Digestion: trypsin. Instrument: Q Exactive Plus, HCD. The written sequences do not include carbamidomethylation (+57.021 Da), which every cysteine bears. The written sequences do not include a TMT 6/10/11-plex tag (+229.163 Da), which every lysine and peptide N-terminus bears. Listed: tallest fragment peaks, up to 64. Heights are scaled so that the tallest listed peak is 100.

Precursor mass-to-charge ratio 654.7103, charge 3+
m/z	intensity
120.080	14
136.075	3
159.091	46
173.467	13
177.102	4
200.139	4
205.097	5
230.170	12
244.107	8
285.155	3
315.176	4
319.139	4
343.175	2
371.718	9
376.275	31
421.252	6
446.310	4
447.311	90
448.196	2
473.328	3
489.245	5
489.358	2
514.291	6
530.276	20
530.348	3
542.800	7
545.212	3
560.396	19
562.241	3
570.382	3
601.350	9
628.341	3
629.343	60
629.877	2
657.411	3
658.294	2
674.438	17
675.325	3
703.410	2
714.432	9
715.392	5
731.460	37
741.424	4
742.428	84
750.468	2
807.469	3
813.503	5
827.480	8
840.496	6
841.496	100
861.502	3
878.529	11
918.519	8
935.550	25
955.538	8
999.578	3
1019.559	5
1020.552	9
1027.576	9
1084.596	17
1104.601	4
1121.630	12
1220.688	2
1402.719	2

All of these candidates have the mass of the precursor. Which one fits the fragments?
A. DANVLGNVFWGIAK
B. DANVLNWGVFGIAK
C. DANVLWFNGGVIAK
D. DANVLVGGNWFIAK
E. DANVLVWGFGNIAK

Answer: E
Number of matched b and y ions: 8 for A, 8 for B, 8 for C, 11 for D and 16 for E.

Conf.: high, 99%
Interpreted peaks:
- y1+, 376.275
- y2+, 447.311
- y3+, 560.396
- y4+, 674.438
- y5+, 731.460
- y6+, 878.529
- y7+, 935.550
- y8+, 1121.630
- y9+, 1220.688
- b3+, 530.276
- b4+, 629.343
- b5+, 742.428
- b6+, 841.496
- b7+, 1027.576
- b8+, 1084.596
- b11+, 1402.719
- y4-NH3+, 657.411
- y5-NH3+, 714.432
- y6-NH3+, 861.502
- y7-NH3+, 918.519
- y8-NH3+, 1104.601
- a4+, 601.350
- a6+, 813.503
- a7+, 999.578
- int(GF-CO), 177.102
- int(GF), 205.097
- int(WG), 244.107
- int(ANV), 285.155
- int(FGN), 319.139
- int(VWG), 343.175
- int(WGFG), 448.196
- Imm-F, 120.080
- Imm-W, 159.091
- tag ion, 230.170